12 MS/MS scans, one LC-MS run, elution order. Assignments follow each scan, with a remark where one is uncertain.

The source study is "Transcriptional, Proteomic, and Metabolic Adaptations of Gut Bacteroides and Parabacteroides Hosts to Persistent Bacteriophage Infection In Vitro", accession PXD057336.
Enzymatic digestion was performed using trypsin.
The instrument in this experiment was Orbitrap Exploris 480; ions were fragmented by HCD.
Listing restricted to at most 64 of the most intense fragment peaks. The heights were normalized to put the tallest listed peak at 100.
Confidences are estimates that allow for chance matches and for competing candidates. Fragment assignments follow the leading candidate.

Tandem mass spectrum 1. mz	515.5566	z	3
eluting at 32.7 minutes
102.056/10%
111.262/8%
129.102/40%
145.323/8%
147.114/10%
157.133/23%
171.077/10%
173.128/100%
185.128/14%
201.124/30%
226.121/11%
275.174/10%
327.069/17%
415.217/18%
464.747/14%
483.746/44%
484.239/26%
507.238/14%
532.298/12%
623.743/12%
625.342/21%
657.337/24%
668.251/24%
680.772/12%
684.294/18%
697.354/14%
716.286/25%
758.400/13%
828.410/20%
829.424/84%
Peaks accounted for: y5 668.251 | y10^2 623.743 | y11^2 680.772 | y12^2 716.286 | b2 185.128 | a2 157.133
Peptide call: IANKDM[Oxidation]TSADM[Oxidation]C[Carbamidomethyl]R
Probability: 0.90
Intensity explained: 16%
From protein: Ketoacyl-ACP synthase III (DWX27_10315, A0A412P9D6)
Protein positions: 50-62
Measured neutral mass: 1543.648 Da

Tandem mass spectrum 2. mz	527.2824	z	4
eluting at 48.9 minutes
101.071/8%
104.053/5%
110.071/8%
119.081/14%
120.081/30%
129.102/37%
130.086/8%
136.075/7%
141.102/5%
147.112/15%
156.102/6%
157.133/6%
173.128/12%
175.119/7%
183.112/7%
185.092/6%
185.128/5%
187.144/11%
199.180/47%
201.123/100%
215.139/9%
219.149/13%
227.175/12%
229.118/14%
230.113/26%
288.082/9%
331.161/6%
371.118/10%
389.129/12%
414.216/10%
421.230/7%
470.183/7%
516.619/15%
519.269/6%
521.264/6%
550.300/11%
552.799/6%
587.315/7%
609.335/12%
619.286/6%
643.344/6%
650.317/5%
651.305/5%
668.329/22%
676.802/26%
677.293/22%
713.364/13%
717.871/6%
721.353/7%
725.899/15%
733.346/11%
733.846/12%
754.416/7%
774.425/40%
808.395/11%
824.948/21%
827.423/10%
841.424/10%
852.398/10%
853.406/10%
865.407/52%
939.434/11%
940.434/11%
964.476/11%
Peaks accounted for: y1 147.112 | y12^2 725.899 | y13^2 774.425 | y13^3 516.619 | y14^2 824.948 | y14^3 550.300 | b2 229.118 | y1-H2O 129.102 | y1-NH3 130.086 | a2 201.123 | internal TQT 331.161 | Imm-Q 101.071 | Imm-H 110.071 | Imm-F 120.081
Peptide call: DITQTPPHQRPVNTVFQK
Probability: 0.90
Intensity explained: 36%
From protein: Spermidine/putrescine import ATP-binding protein PotA (potA, A0A412Y2C7)
Protein positions: 70-87
Measured neutral mass: 2105.100 Da

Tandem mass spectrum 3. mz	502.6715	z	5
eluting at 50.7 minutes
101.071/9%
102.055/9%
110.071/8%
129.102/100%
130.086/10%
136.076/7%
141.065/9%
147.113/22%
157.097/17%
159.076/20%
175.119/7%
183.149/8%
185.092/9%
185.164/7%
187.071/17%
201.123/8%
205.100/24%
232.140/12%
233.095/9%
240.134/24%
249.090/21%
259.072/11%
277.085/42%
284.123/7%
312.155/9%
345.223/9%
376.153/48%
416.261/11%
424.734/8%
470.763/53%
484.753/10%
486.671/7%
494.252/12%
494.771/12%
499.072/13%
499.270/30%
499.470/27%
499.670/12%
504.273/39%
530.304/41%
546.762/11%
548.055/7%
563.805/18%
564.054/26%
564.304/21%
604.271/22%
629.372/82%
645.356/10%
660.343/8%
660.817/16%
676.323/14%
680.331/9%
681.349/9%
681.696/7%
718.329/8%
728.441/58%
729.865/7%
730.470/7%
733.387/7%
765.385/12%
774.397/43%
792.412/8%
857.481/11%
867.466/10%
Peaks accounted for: y1 147.113 | y12^2 680.331 | y13^2 729.865 | y14^2 765.385 | y1-H2O 129.102 | y1-NH3 130.086 | y14-CH4SO^2 733.387 | b2-H2O 240.134 | a1 102.055 | p-H2O^5 499.072 | p-NH3^5 499.270 | Imm-H 110.071 | p-NH3^5 13C 499.470 | p-NH3^5 13C2 499.670
Peptide call: EKPLKGEVVAVGHGTKDEEM[Oxidation]VLK
Probability: 0.60
Measured neutral mass: 2508.321 Da
Further peaks fit a co-eluting peptide: M[Oxidation]EVVNALGR/2 at m/z 502.76, with y1 175.119 | y2 232.140 | b2 277.085 | y3 345.223 | b3 376.153 | y4 416.261 | y5 530.304 | y6 629.372 | y7 728.441 | y8 857.481

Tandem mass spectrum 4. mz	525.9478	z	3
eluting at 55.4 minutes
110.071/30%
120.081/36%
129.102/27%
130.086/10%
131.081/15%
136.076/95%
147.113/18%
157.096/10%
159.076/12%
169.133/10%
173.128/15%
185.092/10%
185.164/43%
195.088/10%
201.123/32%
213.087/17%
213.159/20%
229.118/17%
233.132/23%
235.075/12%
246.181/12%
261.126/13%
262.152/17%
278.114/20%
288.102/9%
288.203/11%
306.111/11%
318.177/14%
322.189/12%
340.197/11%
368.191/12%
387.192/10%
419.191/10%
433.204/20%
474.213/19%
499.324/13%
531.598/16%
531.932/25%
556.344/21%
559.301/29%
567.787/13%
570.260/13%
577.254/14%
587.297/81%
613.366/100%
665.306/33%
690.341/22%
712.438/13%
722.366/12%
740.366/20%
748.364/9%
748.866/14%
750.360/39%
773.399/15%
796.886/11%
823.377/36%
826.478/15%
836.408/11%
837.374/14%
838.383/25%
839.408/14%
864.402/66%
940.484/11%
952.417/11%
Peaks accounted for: y1 147.113 | y2 246.181 | y3^2 173.128 | y5 499.324 | y6 556.344 | y7 613.366 | y8 712.438 | y9 826.478 | b4 474.213 | b5 587.297 | b6 750.360 | b7 864.402 | y1-H2O 129.102 | y1-NH3 130.086 | a5 559.301 | a6 722.366 | a7 836.408 | Imm-Y 136.076
Peptide call: REMGIYNVGGPGVVK
Probability: 0.99
Intensity explained: 43%
Measured neutral mass: 1574.822 Da

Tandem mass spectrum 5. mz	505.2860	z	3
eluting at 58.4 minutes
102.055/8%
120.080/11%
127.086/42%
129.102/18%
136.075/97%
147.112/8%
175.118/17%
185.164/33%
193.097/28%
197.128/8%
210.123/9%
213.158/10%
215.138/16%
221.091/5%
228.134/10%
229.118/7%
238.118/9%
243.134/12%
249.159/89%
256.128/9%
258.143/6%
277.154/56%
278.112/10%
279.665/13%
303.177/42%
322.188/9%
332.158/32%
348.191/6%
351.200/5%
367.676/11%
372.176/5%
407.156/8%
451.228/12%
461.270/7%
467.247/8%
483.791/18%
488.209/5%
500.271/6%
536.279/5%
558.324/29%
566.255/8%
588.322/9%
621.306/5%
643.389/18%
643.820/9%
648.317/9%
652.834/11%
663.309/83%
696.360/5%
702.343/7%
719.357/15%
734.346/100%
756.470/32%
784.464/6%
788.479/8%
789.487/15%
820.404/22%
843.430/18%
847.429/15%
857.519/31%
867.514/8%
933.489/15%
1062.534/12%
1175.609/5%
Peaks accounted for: y1 147.112 | y4 461.270 | y5 558.324 | y5^2 279.665 | b7 696.360 | b8 843.430 | y1-H2O 129.102 | y2-NH3 258.143 | Imm-E 102.055 | Imm-F 120.080
Peptide call: GGNIPKEFIPSVQK
Probability: 0.90
Intensity explained: 10%
Measured neutral mass: 1512.836 Da
Further peaks fit a co-eluting peptide: YLAPDEFR/2 at m/z 505.75, with y1 175.118 | b2 277.154 | y2 322.188 | b3 348.191 | y3 451.228 | y4 566.255 | y5 663.309 | y6 734.346 | y7 847.429

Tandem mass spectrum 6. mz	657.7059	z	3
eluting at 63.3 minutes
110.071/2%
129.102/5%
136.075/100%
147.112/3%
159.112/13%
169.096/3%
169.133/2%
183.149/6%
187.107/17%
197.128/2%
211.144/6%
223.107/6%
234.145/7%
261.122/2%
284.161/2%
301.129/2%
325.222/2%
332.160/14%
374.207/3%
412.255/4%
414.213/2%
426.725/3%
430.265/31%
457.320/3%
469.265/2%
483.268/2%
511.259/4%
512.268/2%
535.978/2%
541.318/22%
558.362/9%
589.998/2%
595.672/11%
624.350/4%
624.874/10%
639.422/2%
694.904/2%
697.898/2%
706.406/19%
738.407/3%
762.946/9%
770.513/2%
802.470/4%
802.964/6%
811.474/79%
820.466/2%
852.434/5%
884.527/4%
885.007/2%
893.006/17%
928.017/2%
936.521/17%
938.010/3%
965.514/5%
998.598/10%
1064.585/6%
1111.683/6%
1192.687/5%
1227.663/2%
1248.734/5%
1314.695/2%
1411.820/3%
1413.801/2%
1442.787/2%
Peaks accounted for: y1 147.112 | y2 234.145 | y4 430.265 | y5 558.362 | y7 770.513 | y9 998.598 | y10 1111.683 | y11 1248.734 | y11^2 624.874 | y12^2 706.406 | y13^2 762.946 | y14^2 811.474 | y14^3 541.318 | y15^2 893.006 | y15^3 595.672 | y16^2 936.521 | b2 187.107 | b11 1314.695 | y1-H2O 129.102 | y4-H2O 412.255 | y6-H2O 639.422 | y12-NH3^2 697.898 | y14-H2O^2 802.470 | y14-NH3^2 802.964 | y16-NH3^2 928.017 | b2-H2O 169.096 | b3-H2O 332.160 | a2 159.112 | internal PV-CO 169.133 | internal PI-CO 183.149 | internal PV 197.128 | internal PI 211.144 | internal YP 261.122 | internal PVS 284.161 | internal YH 301.129 | internal VKP 325.222 | internal YPI 374.207 | internal IYH 414.213 | internal PIYHI 624.350 | Imm-H 110.071 | Imm-Y 136.075
Peptide call: VSYPIYHINNIVKPVSK
Probability: 0.99
Intensity explained: 87%
From protein: Phosphoenolpyruvate carboxykinase (ATP) (pckA, A0A6N2V4I3)
Protein positions: 329-345
Measured neutral mass: 1970.096 Da

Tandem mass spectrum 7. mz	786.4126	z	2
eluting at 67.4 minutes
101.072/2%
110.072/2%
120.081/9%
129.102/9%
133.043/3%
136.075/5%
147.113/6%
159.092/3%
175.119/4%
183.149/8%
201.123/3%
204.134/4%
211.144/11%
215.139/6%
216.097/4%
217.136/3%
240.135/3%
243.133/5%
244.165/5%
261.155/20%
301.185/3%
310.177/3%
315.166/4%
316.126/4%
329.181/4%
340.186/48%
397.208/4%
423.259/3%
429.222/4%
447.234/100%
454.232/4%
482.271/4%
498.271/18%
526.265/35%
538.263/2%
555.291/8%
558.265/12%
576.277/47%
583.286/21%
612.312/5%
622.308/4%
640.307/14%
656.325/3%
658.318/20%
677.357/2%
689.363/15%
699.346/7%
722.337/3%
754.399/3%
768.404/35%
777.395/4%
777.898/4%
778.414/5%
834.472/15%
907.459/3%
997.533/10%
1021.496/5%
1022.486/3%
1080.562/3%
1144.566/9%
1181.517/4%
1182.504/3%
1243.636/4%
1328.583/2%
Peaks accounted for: y1 147.113 | y2 310.177 | y3 423.259 | y7 834.472 | y8 997.533 | y9 1144.566 | y10 1243.636 | b2 201.123 | b4 329.181 | y1-H2O 129.102 | b3-H2O 240.135 | a4 301.185 | p-H2O^2 777.395 | p-NH3^2 777.898 | Imm-Y 136.075
Peptide call: ISGAVM[Oxidation]YPNTVLYK
Probability: 0.90
Intensity explained: 13%
Measured neutral mass: 1570.811 Da

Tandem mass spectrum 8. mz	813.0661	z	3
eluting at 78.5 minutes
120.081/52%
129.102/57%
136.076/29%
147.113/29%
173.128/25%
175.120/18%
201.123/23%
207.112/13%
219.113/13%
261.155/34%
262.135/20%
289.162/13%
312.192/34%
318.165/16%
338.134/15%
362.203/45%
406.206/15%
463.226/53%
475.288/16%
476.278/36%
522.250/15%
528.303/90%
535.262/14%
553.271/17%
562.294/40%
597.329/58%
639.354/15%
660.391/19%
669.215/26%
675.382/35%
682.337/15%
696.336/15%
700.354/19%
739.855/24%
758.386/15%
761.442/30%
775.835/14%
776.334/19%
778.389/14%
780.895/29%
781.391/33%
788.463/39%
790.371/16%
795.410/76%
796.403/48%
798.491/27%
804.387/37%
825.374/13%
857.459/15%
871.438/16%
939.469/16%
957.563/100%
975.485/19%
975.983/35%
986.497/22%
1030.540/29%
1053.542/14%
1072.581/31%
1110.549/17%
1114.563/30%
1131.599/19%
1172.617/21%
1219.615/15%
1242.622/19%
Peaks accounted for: y1 175.120 | y4 406.206 | y5 463.226 | y6 562.294 | y7 675.382 | y8 788.463 | y11 1131.599 | y15^2 780.895 | b8 790.371 | b15^2 775.835 | b16^2 825.374 | y11-NH3 1114.563 | b15^2 13C 776.334 | y15^2 13C 781.391
Peptide call: KAM[Oxidation]SDAGLSNSDIDEVILVGGSSR
Probability: 0.90
Intensity explained: 21%
Measured neutral mass: 2436.176 Da

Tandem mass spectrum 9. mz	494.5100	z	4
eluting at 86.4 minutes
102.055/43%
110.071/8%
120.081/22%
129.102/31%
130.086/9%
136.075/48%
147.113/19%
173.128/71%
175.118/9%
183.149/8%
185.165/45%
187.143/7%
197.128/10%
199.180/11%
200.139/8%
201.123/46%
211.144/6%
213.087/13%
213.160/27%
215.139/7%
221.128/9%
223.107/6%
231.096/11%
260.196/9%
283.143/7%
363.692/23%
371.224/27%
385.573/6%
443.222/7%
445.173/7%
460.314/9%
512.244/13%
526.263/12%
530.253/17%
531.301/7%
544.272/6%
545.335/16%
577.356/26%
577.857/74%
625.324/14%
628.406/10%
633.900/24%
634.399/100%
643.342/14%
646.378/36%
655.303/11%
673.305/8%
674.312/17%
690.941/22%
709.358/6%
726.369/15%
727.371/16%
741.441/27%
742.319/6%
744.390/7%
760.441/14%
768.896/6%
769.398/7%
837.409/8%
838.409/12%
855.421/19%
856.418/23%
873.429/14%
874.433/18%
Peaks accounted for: y1 147.113 | y2 260.196 | y3^2 187.143 | y4 460.314 | y6 628.406 | y14^2 768.896 | b11^2 674.312 | y1-H2O 129.102 | y1-NH3 130.086 | a2 283.143 | Imm-E 102.055 | Imm-H 110.071 | Imm-F 120.081 | Imm-Y 136.075 | y14^2 13C 769.398
Peptide call: YFKDIEADHLDPASLLK
Probability: 0.90
Intensity explained: 21%
Measured neutral mass: 1974.011 Da

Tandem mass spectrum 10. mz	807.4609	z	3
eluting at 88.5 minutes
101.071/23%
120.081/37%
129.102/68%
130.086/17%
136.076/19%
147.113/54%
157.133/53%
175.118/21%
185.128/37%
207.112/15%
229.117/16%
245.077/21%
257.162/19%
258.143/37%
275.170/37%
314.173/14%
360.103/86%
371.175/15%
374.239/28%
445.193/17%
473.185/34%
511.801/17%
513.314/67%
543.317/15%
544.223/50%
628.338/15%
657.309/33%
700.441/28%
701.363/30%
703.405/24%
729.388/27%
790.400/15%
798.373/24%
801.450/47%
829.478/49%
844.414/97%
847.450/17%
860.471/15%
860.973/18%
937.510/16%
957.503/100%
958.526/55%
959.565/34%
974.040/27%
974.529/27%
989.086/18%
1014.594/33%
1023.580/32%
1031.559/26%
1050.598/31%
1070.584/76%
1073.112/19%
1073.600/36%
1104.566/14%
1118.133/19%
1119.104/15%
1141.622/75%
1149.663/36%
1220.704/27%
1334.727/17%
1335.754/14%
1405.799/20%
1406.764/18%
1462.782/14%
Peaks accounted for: y1 147.113 | y2 275.170 | y3 374.239 | y7 700.441 | y8 829.478 | y10 1014.594 | y11^2 543.317 | y19^2 989.086 | y21^2 1118.133 | b2 185.128 | b3 314.173 | b8 937.510 | b9 1050.598 | b10 1149.663 | b11 1220.704 | b12 1334.727 | b13 1405.799 | b13^2 703.405 | b14 1462.782 | b16^2 860.471 | b19^2 974.040 | b20^2 1023.580 | b21^2 1073.112 | y1-H2O 129.102 | y1-NH3 130.086 | y2-H2O 257.162 | y2-NH3 258.143 | a2 157.133 | p-NH3^3 801.450 | Imm-Q 101.071 | b16^2 13C 860.973
Peptide call: AIEEPLRQIVANAGKEGAVVVQK isolated at M+1
Probability: 0.90
Intensity explained: 43%
Measured neutral mass: 2419.361 Da (M+1 peak)
Further peaks fit a co-eluting peptide: DEDIALLDTDPAAVR/2 at m/z 807.40, with y1 175.118 | b2 245.077 | b3 360.103 | b4 473.185 | y5 513.314 | b5 544.223 | y6 628.338 | b6 657.309 | y7 729.388 | y8 844.414 | y9 957.503 | y10 1070.584 | y11 1141.622

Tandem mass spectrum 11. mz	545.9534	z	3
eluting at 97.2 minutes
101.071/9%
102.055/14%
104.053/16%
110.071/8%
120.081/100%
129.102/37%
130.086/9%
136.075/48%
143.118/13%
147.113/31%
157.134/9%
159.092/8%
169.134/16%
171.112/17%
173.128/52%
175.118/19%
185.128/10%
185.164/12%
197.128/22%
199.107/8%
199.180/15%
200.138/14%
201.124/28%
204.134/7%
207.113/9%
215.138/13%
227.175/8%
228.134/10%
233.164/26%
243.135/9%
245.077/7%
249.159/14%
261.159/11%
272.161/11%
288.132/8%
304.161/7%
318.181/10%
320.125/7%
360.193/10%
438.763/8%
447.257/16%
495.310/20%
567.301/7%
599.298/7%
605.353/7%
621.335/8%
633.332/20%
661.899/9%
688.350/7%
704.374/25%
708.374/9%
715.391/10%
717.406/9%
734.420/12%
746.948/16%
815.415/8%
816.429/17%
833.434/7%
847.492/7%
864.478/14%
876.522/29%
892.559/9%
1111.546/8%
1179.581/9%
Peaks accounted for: y1 147.113 | y5 447.257 | y6 633.332 | y7 704.374 | b2 201.124 | b3 272.161 | y1-H2O 129.102 | y1-NH3 130.086 | b9-H2O 815.415 | a2 173.128 | Imm-F 120.081 | Imm-W 159.092
Peptide call: TVAVSGFGNVAWGAATK
Probability: 0.90
Intensity explained: 35%
Measured neutral mass: 1634.838 Da

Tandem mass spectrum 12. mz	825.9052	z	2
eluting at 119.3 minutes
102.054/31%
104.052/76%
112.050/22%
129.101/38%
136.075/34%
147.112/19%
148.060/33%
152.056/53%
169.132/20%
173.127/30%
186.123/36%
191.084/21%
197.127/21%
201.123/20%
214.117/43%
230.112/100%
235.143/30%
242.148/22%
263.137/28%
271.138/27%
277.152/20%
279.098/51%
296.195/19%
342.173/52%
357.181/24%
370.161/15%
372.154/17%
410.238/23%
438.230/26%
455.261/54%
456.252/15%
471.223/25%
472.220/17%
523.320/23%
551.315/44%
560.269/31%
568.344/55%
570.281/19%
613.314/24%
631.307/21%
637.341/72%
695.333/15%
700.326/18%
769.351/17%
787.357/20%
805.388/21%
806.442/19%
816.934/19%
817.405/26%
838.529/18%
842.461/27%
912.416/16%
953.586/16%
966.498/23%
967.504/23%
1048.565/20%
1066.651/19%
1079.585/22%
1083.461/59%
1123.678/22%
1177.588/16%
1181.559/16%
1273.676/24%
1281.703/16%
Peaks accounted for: y1 148.060 | y2 279.098 | y10 1083.461 | b2 214.117 | b3 271.138 | b4 342.173 | b5 455.261 | b6 568.344 | b5-NH3 438.230 | b6-NH3 551.315 | a2 186.123 | internal GAL 242.148 | internal PLSFD 560.269 | internal PLSFDA 631.307 | Imm-E 102.054 | Imm-M 104.052
Peptide call: NVGALLPLSFDASSME
Probability: 0.90
Intensity explained: 36%
From protein: Cytidine deaminase (cdd, A0A6N2W199)
Protein positions: 144-159
Measured neutral mass: 1649.796 Da